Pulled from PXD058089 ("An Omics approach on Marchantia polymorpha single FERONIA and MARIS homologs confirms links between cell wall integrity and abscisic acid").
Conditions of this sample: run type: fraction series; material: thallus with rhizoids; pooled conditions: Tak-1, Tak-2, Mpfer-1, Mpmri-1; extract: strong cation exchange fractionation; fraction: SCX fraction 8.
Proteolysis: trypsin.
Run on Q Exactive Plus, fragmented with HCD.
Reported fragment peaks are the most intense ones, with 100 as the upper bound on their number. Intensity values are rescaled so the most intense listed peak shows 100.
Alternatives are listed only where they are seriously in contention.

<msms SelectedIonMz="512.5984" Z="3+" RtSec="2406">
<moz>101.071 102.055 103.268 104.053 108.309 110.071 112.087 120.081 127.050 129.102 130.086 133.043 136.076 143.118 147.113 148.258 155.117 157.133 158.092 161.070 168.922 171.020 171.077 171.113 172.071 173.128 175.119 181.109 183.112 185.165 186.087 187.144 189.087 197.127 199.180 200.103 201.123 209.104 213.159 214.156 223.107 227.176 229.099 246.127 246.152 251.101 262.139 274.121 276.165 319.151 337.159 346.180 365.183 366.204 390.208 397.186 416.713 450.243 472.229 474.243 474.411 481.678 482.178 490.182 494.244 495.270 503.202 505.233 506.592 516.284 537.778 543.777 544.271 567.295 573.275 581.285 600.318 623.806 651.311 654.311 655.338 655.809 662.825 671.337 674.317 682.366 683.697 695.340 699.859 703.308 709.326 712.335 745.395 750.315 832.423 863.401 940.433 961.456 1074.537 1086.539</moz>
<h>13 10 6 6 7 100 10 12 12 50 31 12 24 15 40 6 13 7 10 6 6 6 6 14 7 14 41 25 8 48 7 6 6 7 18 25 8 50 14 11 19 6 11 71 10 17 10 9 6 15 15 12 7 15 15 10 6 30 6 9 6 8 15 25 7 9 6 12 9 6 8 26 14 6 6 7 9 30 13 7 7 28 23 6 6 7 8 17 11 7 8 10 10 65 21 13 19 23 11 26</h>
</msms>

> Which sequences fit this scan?
HAQLPEEARELDK [0.99]

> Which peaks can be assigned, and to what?
  147.113 y(1)
  262.139 y(2)
  366.204 y(6)^2
  1086.539 y(9)
  543.777 y(9)^2
  600.318 y(10)^2
  699.859 y(12)^2
  209.104 b(2)
  337.159 b(3)
  450.243 b(4)
  581.285 b(10)^2
  695.340 b(12)^2
  129.102 y(1)-18
  130.086 y(1)-17
  655.338 y(11)-18^2
  319.151 b(3)-18
  181.109 a(2)
  506.592 parent-18^3
  101.071 imm(Q)
  102.055 imm(E)
  110.071 imm(H)
  112.087 imm(R-17)

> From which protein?
Clp R domain-containing protein (AXG93_2584s1030, A0A176VGI2), residues 707 to 719; it is shared, with other genes numbering 1.

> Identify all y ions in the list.
y1, y2, y6, y9, y10 and y12.

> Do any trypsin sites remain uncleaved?
No cut occurred after R9, so the count is 1.